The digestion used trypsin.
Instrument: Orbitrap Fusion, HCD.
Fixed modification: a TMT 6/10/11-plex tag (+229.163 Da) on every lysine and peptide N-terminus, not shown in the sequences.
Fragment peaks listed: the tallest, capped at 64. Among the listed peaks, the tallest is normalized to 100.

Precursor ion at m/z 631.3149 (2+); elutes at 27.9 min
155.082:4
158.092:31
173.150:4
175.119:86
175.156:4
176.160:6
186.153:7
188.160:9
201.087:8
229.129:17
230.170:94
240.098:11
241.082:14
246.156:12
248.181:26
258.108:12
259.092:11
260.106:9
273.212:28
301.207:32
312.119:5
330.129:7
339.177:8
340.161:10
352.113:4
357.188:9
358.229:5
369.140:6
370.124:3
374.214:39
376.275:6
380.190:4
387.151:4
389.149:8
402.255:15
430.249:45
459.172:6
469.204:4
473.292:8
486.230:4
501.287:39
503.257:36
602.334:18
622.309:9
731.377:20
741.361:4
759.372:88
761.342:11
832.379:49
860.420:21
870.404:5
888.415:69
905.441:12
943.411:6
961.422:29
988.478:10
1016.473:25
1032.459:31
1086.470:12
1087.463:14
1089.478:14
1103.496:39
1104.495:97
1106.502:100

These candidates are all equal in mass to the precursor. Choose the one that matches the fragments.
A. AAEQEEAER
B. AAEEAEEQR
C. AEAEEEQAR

C - AEAEEEQAR. Matched b and y ions: 5 for A, 5 for B and 13 for C.

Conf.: high
Peak identities: [(158.09, "y1-NH3"), (175.12, "y1"), (201.09, "internal EA"), (229.13, "y2-NH3"), (230.17, "tag ion"), (240.10, "internal EQ-H2O"), (241.08, "internal EE-H2O"), (246.16, "y2"), (258.11, "internal EQ"), (259.09, "internal EE"), (273.21, "a1"), (301.21, "b1"), (312.12, "internal EAE-H2O"), (330.13, "internal EAE"), (357.19, "y3-NH3"), (369.14, "internal EEQ-H2O"), (374.21, "y3"), (387.15, "internal EEQ"), (402.26, "a2"), (430.25, "b2"), (459.17, "internal EAEE"), (473.29, "a3"), (486.23, "y4-NH3"), (501.29, "b3"), (503.26, "y4"), (622.31, "precursor-H2O 2+"), (731.38, "a5"), (741.36, "b5-H2O"), (759.37, "b5"), (761.34, "y6"), (832.38, "y7"), (860.42, "a6"), (870.40, "b6-H2O"), (888.42, "b6"), (943.41, "y8-H2O"), (961.42, "y8"), (988.48, "a7"), (1016.47, "b7")]